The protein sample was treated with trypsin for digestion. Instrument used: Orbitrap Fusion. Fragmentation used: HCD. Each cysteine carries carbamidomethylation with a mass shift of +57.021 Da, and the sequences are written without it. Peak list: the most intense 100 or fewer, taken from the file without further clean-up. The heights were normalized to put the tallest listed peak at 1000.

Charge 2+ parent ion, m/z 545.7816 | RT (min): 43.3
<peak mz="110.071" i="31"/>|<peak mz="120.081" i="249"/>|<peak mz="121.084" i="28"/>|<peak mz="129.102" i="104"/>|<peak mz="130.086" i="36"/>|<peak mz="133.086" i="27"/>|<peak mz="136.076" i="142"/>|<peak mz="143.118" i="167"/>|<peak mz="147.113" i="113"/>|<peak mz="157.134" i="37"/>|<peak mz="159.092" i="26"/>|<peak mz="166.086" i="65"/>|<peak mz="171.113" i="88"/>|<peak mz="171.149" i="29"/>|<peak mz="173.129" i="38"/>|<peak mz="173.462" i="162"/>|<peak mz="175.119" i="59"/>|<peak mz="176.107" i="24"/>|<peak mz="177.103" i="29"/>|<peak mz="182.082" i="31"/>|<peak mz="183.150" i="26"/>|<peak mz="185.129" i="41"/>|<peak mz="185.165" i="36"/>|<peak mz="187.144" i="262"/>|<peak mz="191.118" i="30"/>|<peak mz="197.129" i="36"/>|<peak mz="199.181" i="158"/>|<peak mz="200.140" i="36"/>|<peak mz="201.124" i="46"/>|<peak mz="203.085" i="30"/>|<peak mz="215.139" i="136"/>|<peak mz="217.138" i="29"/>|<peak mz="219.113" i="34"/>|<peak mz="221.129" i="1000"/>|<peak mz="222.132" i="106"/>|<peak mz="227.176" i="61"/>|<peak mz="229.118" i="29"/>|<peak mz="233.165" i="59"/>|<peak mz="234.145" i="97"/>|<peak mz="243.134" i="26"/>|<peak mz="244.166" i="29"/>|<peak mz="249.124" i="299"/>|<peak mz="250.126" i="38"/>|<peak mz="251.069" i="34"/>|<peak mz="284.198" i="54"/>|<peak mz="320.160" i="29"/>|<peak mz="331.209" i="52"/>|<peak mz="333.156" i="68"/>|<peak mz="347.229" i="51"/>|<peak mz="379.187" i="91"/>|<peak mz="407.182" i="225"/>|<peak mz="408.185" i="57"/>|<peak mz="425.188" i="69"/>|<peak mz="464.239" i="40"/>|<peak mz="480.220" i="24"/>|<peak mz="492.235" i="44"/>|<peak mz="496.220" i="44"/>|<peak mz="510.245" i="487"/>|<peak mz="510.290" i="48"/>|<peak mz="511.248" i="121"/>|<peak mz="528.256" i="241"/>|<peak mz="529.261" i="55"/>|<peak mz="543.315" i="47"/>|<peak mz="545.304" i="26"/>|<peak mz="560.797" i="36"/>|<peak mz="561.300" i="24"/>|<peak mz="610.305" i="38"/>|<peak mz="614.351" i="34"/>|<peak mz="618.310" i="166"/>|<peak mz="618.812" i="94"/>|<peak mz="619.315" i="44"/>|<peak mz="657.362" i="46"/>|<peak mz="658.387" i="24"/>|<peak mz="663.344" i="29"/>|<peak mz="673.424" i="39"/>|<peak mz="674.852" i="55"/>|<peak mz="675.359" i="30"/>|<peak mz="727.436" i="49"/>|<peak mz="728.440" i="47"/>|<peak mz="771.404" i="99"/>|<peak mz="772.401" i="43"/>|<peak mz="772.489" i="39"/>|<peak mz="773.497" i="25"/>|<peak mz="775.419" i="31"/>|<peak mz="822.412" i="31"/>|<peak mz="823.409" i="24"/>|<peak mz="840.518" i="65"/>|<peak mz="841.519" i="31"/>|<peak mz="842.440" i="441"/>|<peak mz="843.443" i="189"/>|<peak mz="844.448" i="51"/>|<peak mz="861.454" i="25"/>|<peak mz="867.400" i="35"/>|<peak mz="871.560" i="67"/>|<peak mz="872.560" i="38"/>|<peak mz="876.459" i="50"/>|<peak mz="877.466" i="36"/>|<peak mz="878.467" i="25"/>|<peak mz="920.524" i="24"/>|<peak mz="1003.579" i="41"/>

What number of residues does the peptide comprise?
9 residues.

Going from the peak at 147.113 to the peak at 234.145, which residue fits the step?
The gap amounts to 87.032; the matching residue is serine (S) at residue mass 87.032.

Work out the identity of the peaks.
221.129 is a2 | 842.440 is y7 | 249.124 is b2 | 120.081 is imm(F) | 843.443 is y7 isotope | 136.076 is imm(Y) | 147.113 is y1 | 222.132 is a2 isotope | 129.102 is y1-18 | 771.404 is y6 | 234.145 is y2 | 333.156 is int FAN | 844.448 is y7 2nd isotope | 347.229 is y3 | 510.290 is y4 | 657.362 is y5 | 496.220 is int ANFY | 772.401 is y6 isotope | 250.126 is b2 isotope | 130.086 is y1-17 | 320.160 is b3 | 121.084 is imm(F) isotope

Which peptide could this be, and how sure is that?
TFANFYISK
Confidence: 99%

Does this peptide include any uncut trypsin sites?
Missed cleavages: none.